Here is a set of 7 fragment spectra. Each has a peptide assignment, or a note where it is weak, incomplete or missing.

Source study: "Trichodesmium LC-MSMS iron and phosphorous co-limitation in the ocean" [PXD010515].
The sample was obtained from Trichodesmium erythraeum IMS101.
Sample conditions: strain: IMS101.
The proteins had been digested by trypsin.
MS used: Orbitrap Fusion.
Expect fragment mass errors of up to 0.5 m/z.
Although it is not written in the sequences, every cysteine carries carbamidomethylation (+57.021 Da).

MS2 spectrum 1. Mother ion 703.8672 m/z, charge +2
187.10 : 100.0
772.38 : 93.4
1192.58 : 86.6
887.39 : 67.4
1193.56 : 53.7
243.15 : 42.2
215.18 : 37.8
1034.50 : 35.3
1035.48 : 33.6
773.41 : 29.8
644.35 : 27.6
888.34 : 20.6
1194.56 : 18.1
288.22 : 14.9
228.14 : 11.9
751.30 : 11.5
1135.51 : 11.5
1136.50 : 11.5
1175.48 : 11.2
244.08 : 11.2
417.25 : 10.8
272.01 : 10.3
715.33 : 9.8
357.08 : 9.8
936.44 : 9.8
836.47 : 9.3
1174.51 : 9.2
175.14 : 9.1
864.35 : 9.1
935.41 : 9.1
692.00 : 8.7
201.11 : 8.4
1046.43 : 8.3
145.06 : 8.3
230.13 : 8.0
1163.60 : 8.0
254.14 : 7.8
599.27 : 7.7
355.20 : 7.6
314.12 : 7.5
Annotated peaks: 175.14 (y1 +R); 288.22 (y2 +I); 417.25 (y3 +E); 644.35 (y5 +NI); 715.33 (y6 +A); 772.38 (y7 +G); 887.39 (y8 +D); 1034.50 (y9 +F); 1135.51 (y10 +T); 1192.58 (y11 +G); 215.18 (b2 +TI); 272.01 (b3 +G); 1174.51 (y11-H2O); 1175.48 (y11-NH3); 254.14 (b3-H2O); 355.20 (b4-H2O); 187.10 (a2); 773.41 (y7 iso1); 888.34 (y8 iso1); 1193.56 (y11 iso1)
Match: TIGTFDGANIEIR (confidence 0.99)

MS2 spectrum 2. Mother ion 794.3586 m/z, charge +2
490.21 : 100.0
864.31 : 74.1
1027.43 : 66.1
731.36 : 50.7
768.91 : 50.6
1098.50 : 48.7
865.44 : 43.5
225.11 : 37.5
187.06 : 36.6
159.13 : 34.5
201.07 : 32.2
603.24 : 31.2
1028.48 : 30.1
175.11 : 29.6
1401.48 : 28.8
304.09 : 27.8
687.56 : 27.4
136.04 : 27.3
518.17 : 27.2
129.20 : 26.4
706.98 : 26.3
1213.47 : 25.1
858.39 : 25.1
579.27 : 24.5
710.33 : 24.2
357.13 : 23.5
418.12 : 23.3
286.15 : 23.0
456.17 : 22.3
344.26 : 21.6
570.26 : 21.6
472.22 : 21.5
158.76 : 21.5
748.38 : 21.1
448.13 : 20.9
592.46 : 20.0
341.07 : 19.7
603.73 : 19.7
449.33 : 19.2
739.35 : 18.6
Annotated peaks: 175.11 (y1 +R); 448.13 (y3 +SW); 579.27 (y4 +M); 864.31 (y7 +GVE); 1027.43 (y8 +Y); 1098.50 (y9 +A); 1213.47 (y10 +N[+0.9840]); 1401.48 (y12 +ST); 187.06 (b2 +SV); 490.21 (b5 +STN[+0.9840]); 357.13 (b4-H2O); 472.22 (b5-H2O); 136.04 (Imm-Y); 865.44 (y7 iso1); 1028.48 (y8 iso1)
Match: SVSTN[+0.9840]AYGVEMSWR (confidence 0.99)

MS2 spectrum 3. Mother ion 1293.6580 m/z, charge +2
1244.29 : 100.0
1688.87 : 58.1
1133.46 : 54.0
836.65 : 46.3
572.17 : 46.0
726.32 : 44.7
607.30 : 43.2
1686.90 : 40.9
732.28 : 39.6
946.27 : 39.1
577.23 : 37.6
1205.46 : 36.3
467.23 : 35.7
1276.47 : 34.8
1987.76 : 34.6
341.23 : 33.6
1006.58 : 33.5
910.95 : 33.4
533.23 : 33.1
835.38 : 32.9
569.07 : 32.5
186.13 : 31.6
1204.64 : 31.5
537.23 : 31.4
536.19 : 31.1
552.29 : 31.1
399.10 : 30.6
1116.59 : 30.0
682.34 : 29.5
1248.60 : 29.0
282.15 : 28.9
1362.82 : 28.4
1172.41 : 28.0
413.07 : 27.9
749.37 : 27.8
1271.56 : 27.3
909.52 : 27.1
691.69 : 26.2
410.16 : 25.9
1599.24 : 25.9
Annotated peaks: 607.30 (y5); 1133.46 (y10); 1686.90 (y15); 909.52 (y16++ +M); 341.23 (a4)
Match: VGVLACPAMPVENNQPGMLYVAVR picked at isotope +1 (confidence 0.60)

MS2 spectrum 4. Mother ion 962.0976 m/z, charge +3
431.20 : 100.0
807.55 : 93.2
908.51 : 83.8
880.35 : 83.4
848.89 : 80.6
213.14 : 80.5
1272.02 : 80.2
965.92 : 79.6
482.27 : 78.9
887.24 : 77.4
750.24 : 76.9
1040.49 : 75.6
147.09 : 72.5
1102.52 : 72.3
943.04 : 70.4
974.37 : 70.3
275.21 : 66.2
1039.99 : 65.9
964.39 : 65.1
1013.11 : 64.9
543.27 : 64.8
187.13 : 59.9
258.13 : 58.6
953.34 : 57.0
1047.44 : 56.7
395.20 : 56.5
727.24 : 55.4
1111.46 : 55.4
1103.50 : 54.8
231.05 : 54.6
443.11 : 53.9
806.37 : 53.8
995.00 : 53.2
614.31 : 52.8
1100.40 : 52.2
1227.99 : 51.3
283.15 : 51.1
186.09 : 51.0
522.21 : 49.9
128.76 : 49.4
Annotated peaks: 147.09 (y1 +K); 275.21 (y2 +Q); 231.05 (b2 +ET); 964.39 (b9); 807.55 (b15++); 965.92 (b18++ +FGL); 431.20 (y4 or b4); 1227.99 (y22++ or b22++)
Match: ETLSSSDEDEFTSGQFGLQMIEGVQK, carrying a sodium ion in place of a proton (+21.982 Da) at an undetermined site (confidence 0.40)

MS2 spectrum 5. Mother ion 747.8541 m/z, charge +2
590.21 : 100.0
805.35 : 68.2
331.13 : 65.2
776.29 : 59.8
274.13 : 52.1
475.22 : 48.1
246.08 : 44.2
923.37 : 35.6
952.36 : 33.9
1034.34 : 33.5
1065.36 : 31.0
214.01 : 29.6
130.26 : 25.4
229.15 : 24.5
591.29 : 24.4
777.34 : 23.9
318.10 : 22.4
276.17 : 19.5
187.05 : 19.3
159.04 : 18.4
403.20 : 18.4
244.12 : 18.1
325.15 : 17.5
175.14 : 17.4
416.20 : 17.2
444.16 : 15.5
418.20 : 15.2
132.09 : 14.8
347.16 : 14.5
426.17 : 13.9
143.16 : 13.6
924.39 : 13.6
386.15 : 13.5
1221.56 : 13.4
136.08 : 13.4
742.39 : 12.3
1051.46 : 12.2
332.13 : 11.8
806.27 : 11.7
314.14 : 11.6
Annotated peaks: 276.17 (y2 +EK); 347.16 (y3 +A); 418.20 (y4 +A); 475.22 (y5 +G); 590.21 (y6 +N[+0.9840]); 776.29 (y7 +W); 923.37 (y8 +F); 1051.46 (y9 +Q); 1221.56 (y11 +GI); 274.13 (b2 +SW); 331.13 (b3 +G); 444.16 (b4 +I); 426.17 (b4-H2O); 246.08 (a2); 416.20 (a4); 159.04 (Imm-W); 591.29 (y6 iso1); 777.34 (y7 iso1); 924.39 (y8 iso1)
Match: SWGIQFWN[+0.9840]GAAEK (confidence 0.99)

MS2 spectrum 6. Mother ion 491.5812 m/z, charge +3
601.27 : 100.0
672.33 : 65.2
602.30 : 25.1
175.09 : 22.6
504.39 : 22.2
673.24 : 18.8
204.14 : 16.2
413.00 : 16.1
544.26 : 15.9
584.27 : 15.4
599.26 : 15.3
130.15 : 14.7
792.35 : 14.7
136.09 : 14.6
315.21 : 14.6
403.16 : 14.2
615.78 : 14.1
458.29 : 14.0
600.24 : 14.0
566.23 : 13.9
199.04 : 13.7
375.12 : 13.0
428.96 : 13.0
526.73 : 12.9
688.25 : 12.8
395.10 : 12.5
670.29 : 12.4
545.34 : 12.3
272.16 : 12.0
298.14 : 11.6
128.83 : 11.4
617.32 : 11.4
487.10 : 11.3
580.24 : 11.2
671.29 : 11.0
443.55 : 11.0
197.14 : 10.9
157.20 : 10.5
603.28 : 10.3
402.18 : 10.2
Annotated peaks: 175.09 (y1 +R); 272.16 (y2 +P); 544.26 (y5 +GNT); 601.27 (y6 +G); 672.33 (y7 +A); 428.96 (y9++ +AL); 615.78 (y12++ +CTI); 403.16 (b3 +NQC); 617.32 (b5 +TI); 688.25 (b6 +A); 584.27 (y6-NH3); 599.26 (b5-H2O); 670.29 (b6-H2O); 375.12 (a3); 487.10 (b4-NH3 or y4); 602.30 (y6 iso1); 673.24 (y7 iso1)
Match: NQCTIALAGGNTPR (confidence 0.99)

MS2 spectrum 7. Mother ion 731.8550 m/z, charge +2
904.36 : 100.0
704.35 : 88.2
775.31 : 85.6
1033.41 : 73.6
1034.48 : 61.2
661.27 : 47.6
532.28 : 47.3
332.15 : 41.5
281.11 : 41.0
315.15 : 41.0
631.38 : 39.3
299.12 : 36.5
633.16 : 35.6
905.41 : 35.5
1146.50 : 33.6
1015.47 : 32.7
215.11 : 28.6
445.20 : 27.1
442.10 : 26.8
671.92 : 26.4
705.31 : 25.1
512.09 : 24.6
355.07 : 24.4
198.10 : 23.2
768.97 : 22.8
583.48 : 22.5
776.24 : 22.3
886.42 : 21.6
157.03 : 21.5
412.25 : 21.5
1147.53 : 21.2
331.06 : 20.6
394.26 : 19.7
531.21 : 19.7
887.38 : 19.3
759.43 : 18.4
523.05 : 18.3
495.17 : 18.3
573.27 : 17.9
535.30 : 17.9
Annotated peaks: 332.15 (y3 +NAK); 445.20 (y4 +I); 532.28 (y5 +S); 704.35 (y7 +GD); 775.31 (y8 +A); 904.36 (y9 +E); 1033.41 (y10 +E); 1146.50 (y11 +L); 759.43 (b8); 315.15 (y3-NH3); 886.42 (y9-H2O); 198.10 (b3-H2O); 299.12 (b4-H2O); 412.25 (b5-H2O); 531.21 (a6); 705.31 (y7 iso1); 776.24 (y8 iso1); 905.41 (y9 iso1); 1034.48 (y10 iso1); 1147.53 (y11 iso1)
Match: GGTTLEEAGDSINAK (confidence 0.99)